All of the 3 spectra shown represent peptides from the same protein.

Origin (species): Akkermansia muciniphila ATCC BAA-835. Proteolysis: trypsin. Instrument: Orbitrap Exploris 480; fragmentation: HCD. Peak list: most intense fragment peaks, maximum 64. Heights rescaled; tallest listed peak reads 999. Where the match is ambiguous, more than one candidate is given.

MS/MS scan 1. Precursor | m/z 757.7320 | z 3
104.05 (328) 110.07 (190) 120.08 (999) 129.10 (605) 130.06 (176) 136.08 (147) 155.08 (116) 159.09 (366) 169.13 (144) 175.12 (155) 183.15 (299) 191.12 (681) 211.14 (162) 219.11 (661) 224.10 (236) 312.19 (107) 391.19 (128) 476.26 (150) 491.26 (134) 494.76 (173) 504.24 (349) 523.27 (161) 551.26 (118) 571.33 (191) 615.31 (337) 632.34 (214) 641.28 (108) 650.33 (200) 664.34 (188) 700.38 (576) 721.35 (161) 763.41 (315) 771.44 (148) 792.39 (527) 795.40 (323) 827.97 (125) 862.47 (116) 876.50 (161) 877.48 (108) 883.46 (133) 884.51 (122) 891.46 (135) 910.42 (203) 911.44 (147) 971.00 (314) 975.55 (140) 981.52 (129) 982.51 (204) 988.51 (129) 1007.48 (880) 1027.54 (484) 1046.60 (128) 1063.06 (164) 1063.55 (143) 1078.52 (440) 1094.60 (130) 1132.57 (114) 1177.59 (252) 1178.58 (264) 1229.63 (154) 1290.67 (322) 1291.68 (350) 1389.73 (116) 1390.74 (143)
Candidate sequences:
- FALGQDIHVLVAPDYQISER	high, 99%
Ion assignments:
110.07 imm. H
120.08 imm. F
136.08 imm. Y
175.12 y1+
191.12 a2+
219.11 b2+
391.19 y3+
491.26 b9++
504.24 y8++
615.31 y5-NH3+
632.34 y5+
795.40 y6+
910.42 y7+
981.52 b9+
1007.48 y8+
1078.52 y9+
1094.60 b10+
1177.59 y10+
1178.58 y10+ 13C
1290.67 y11+
1291.68 y11+ 13C
1389.73 y12+
1390.74 y12+ 13C

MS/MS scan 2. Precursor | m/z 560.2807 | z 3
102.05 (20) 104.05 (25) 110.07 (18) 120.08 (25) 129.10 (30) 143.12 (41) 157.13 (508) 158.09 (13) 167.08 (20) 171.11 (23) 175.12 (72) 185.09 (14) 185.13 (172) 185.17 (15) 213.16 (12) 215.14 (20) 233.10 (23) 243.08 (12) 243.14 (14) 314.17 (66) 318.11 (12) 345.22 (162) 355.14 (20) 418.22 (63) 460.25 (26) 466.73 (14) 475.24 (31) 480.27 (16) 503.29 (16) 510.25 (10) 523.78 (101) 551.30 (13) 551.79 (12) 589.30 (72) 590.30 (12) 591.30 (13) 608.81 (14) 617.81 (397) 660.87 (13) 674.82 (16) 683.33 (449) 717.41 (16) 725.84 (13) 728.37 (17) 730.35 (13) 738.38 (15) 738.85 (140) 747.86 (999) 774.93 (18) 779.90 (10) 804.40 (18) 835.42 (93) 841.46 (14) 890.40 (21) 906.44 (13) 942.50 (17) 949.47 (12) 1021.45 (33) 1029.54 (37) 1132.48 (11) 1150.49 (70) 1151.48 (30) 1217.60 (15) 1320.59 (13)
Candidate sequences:
- AIEMGMSTLREDGLR	high, 99%
Ion assignments:
102.05 imm. E
104.05 imm. M
143.12 internal GL-CO
157.13 a2+
158.09 y1-NH3+
171.11 internal GL
175.12 y1+
185.13 b2+
215.14 internal TL
243.14 internal IE
314.17 b3+
318.11 internal EMG
345.22 y3+
460.25 y4+
480.27 y8++
523.78 y9++
608.81 y11-H2O++
617.81 y11++
674.82 y12-NH3++
683.33 y12++
728.37 y6-NH3+
738.85 y13-H2O++
747.86 y13++
804.40 y14++
841.46 y7-NH3+
942.50 y8-NH3+
1029.54 y9-NH3+
1217.60 y11-NH3+

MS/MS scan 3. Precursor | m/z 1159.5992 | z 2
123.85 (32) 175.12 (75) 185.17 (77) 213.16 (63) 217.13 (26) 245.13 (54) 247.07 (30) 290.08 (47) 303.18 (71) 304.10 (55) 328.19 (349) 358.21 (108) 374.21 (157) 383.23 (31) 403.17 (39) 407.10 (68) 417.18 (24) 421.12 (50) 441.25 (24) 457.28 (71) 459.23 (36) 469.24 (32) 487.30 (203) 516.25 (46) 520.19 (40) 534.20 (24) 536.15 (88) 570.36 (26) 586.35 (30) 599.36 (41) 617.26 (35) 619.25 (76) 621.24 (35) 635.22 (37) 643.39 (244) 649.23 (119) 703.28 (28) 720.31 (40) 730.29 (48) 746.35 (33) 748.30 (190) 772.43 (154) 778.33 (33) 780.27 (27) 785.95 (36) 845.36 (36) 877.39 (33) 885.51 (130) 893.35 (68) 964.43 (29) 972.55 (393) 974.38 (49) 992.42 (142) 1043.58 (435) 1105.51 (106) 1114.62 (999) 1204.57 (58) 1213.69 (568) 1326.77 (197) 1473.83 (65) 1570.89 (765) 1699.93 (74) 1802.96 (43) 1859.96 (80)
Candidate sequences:
- LVDMGCEPFLVAASLEGVLAQR	high, 99%
Ion assignments:
175.12 y1+
185.17 a2+
213.16 b2+
217.13 internal PF-CO
245.13 internal PF
247.07 internal DM
290.08 internal GCE
303.18 y2+
304.10 internal DMG
328.19 b3+
358.21 internal PFL
374.21 y3+
403.17 internal VDMG
407.10 internal DMGC
421.12 internal MGCE
457.28 internal PFLV
459.23 b4+
487.30 y4+
516.25 b5+
599.36 internal PFLVAA
619.25 b6+
643.39 y6+
720.31 a7+
730.29 b7-H2O+
748.30 b7+
772.43 y7+
785.95 y15++
885.51 y8+
964.43 a9+
972.55 y9+
992.42 b9+
1043.58 y10+
1105.51 b10+
1114.62 y11+
1204.57 b11+
1213.69 y12+
1326.77 y13+
1473.83 y14+
1570.89 y15+
1699.93 y16+
1802.96 y17+
1859.96 y18+

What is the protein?
Type II secretion system protein E (Amuc_1585, B2ULL8).

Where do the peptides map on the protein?
FALGQDIHVLVAPDYQISER (117-136), LVDMGCEPFLVAASLEGVLAQR (419-440), AIEMGMSTLREDGLR (522-536).

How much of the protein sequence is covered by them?
57 of 552 residues, which is 10%.